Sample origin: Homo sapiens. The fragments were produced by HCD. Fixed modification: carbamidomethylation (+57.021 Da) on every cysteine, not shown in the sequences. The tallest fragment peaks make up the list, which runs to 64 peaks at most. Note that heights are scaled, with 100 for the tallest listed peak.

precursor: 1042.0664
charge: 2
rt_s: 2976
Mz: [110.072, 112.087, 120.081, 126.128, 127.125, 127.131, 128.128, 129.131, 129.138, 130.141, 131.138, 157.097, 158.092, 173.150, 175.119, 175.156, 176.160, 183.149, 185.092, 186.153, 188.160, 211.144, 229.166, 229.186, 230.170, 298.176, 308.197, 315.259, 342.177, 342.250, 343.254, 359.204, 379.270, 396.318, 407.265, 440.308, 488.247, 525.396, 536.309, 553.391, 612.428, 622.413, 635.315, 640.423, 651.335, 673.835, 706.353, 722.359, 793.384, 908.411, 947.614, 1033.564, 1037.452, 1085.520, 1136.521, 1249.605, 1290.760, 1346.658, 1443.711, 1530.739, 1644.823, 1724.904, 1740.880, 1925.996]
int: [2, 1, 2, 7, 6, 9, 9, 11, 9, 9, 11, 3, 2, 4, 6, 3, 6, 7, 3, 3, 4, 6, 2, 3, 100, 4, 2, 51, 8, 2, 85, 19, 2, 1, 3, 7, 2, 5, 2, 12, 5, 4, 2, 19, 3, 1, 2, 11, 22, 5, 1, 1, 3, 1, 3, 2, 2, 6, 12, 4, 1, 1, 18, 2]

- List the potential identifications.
  1. TKLPLSPPLVEDSAFEPSR | probable

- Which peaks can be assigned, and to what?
  112.09 imm(R-NH3), 120.08 imm(F), 158.09 y1-NH3, 175.12 y1, 298.18 int PLS, 308.20 int PPL, 342.18 y3-NH3, 359.20 y3, 407.27 int PPLV, 488.25 y4, 536.31 int PPLVE, 635.32 y5, 651.34 int PPLVED, 673.84 y12^2, 706.35 y6, 722.36 y13^2, 793.38 y7, 908.41 y8, 1037.45 y9, 1136.52 y10, 1249.61 y11, 1346.66 y12, 1443.71 y13, 1530.74 y14, 1724.90 b16, 1740.88 y16

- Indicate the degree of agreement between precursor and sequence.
  m/z calculated: 1042.0571. Resulting error: +8.9 ppm.

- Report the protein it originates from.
  Molybdopterin synthase catalytic subunit (MOCS2, O96007), residues 15 to 33.

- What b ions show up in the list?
  b16.